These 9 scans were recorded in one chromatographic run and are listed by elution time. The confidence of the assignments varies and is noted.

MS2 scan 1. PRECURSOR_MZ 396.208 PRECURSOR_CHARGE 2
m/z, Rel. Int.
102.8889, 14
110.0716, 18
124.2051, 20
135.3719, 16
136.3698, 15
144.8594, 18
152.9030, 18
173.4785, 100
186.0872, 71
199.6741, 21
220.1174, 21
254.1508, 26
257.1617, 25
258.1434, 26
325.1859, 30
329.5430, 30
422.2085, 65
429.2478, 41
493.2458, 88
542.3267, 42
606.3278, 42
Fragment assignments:
| m/z | ion |
|---|---|
| 422.2085 | y(3) |
| 493.2458 | y(4) |
| 606.3278 | y(5) |
| 186.0872 | b(2) |
| 257.1617 | y(2)-H2O |
| 258.1434 | y(2)-NH3 |
| 429.2478 | y(4)-CH4SO |
| 542.3267 | y(5)-CH4SO |
Peptide matches:
1. ANLAM[Oxidation]QK	leaning, 70%

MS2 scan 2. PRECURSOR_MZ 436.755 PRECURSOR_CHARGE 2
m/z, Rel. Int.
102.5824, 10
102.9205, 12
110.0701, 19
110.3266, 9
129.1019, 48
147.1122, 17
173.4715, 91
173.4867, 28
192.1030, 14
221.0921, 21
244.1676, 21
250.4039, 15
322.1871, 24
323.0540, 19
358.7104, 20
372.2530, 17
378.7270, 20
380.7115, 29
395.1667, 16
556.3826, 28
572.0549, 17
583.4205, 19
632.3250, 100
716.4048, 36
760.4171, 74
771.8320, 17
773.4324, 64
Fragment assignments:
| m/z | ion |
|---|---|
| 147.1122 | y(1) |
| 244.1676 | y(2) |
| 556.3826 | y(5) |
| 716.4048 | y(6) |
| 358.7104 | y(6)(2+) |
| 773.4324 | y(7) |
| 129.1019 | a(2) |
Peptide matches:
1. VGC[Carbamidomethyl]AIKPK	fairly confident, 90%

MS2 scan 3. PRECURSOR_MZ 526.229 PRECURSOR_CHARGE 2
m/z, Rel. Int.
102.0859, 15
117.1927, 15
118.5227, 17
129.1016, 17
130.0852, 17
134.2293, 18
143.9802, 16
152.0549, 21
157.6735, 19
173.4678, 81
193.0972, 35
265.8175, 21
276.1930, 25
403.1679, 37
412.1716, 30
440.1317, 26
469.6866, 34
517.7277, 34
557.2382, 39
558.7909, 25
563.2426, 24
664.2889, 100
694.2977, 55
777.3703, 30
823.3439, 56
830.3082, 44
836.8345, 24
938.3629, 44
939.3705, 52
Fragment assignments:
| m/z | ion |
|---|---|
| 557.2382 | y(4) |
| 694.2977 | y(5) |
| 823.3439 | y(6) |
| 412.1716 | y(6)(2+) |
| 938.3629 | y(7) |
| 469.6866 | y(7)(2+) |
| 129.1016 | y(1)-H2O |
| 130.0852 | y(1)-NH3 |
| 403.1679 | y(6)-H2O(2+) |
| 939.3705 | y(7) 13C |
Peptide matches:
1. LDEHYSC[Carbamidomethyl]K	fairly confident, 90%

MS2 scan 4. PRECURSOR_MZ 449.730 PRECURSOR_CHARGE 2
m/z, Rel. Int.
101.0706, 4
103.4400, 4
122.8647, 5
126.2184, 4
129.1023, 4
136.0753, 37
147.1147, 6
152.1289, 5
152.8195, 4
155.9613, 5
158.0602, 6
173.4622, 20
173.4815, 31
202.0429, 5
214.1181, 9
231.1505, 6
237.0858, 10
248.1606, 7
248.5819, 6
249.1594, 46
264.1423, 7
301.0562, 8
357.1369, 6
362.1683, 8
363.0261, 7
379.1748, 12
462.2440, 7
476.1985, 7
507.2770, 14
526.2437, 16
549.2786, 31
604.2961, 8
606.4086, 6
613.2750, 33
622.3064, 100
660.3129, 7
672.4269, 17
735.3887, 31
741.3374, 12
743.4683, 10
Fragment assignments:
| m/z | ion |
|---|---|
| 147.1147 | y(1) |
| 248.1606 | y(2) |
| 507.2770 | y(5) |
| 622.3064 | y(6) |
| 735.3887 | y(7) |
| 129.1023 | y(1)-H2O |
| 604.2961 | y(6)-H2O |
| 249.1594 | a(2) |
| 136.0753 | Y immonium |
Peptide matches:
1. YIDTSATK	fairly confident, 90%

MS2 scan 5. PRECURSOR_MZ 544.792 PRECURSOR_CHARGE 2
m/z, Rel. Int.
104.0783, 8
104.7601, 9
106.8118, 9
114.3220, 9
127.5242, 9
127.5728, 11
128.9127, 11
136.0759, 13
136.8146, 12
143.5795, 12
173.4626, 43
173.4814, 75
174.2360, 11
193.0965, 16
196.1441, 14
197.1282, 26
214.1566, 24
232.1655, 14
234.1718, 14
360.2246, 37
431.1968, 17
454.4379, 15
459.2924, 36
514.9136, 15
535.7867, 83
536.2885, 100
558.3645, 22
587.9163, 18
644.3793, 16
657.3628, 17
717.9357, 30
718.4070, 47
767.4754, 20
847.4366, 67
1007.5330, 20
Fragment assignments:
| m/z | ion |
|---|---|
| 360.2246 | y(3) |
| 459.2924 | y(4) |
| 558.3645 | y(5) |
| 847.4366 | y(7) |
| 214.1566 | a(2) |
| 535.7867 | precursor-H2O(2+) |
| 536.2885 | precursor-NH3(2+) |
Peptide matches:
1. QIEC[Carbamidomethyl]VVNVK	leaning, 75%

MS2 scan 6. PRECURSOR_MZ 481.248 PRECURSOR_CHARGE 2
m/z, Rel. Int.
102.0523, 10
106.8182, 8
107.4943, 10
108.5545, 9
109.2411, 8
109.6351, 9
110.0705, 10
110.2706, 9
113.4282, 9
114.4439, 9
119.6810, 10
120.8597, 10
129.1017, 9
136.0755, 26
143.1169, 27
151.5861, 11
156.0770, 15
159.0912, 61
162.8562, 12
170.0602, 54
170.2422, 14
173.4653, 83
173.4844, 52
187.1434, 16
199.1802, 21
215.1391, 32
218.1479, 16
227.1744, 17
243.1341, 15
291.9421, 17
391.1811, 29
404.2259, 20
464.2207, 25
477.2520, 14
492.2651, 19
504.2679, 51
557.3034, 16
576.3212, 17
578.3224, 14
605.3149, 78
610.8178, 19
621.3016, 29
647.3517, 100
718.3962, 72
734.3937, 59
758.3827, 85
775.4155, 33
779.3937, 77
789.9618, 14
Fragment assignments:
| m/z | ion |
|---|---|
| 218.1479 | y(2) |
| 404.2259 | y(3) |
| 576.3212 | y(5) |
| 647.3517 | y(6) |
| 775.4155 | y(7) |
| 129.1017 | y(1)-H2O |
| 758.3827 | y(7)-NH3 |
| 159.0912 | W immonium |
Peptide matches:
1. WQATAWAK	fairly confident, 85%
Likely co-fragmented peptide: ELLTLDEK, 2+, precursor 480.77. Ions: b(2) 243.1341, y(3) 391.1811, y(4) 504.2679, y(5) 605.3149, y(6) 718.3962

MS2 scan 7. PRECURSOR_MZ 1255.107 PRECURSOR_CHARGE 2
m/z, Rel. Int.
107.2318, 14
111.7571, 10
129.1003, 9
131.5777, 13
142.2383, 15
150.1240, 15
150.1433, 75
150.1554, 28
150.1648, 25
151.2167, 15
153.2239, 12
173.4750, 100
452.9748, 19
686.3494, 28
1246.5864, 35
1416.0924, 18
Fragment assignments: no assignments
Peptide matches: not identified

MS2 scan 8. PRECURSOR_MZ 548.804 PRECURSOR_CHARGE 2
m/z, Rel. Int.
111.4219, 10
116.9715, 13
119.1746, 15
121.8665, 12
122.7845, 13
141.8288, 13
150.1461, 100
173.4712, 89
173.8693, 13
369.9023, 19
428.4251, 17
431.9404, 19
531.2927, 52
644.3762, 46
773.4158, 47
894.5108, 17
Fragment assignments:
| m/z | ion |
|---|---|
| 531.2927 | y(4) |
| 644.3762 | y(5) |
| 773.4158 | y(6) |
Peptide matches:
1. [Gln->pyro-Glu]-QIVEINLER	fairly confident, 85%

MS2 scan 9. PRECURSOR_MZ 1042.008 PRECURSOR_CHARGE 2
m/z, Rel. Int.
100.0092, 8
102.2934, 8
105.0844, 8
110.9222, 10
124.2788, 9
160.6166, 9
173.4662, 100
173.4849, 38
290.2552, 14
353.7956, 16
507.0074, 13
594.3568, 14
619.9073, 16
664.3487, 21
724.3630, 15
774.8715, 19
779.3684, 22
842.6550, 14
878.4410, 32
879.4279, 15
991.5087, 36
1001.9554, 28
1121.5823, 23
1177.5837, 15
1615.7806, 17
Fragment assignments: no assignments
Peptide matches: no reliable match

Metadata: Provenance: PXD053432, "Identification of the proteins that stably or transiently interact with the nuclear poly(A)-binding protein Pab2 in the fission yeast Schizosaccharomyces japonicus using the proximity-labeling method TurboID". The sample was obtained from Schizosaccharomyces japonicus. Experimental condition: material: vegetative cells; genotype: parental strain (untagged); treatment: no bait (parental control); extract: streptavidin enrichment of biotinylated proteins. Digested with trypsin. Measured on Orbitrap Fusion (HCD).